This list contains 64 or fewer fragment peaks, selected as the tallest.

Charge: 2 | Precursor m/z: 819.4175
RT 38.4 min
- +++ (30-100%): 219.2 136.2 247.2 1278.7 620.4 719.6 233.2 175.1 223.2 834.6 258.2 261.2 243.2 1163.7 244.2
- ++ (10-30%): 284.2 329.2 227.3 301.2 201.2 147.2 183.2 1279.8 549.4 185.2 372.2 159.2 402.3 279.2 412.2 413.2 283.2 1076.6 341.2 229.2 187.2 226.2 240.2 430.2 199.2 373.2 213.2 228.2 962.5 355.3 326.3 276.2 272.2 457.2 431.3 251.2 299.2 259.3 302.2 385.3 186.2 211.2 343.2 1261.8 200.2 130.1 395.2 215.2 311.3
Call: VFIDSNQDVAFNLR - firm, 99%
Modifications: none
Precursor mass error: -0.3 ppm
Bonds covered: 11 of 13
Protein: RNA helicase (726537, A0A7M7IGT1)
Residues: 362-375
Peak identities: y1 at 175.1, a2 at 219.2, b2-H2O at 229.2, b2 at 247.2, y3-NH3 at 385.3, y3 at 402.3, y4 at 549.4, y5 at 620.4, y6 at 719.6, y7 at 834.6, y8 at 962.5, y9 at 1076.6, y10 at 1163.7, y11 at 1278.7, y11 iso1 at 1279.8

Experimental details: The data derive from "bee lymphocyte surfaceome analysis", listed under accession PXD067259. The sample derives from Apis mellifera. Sample conditions: material: hemocytes; extract: cell-surface tryptic shaving peptides. Digestion of the proteins employed trypsin. Measured on Orbitrap Exploris 240 (HCD). Expect fragment mass errors of up to 0.5 m/z.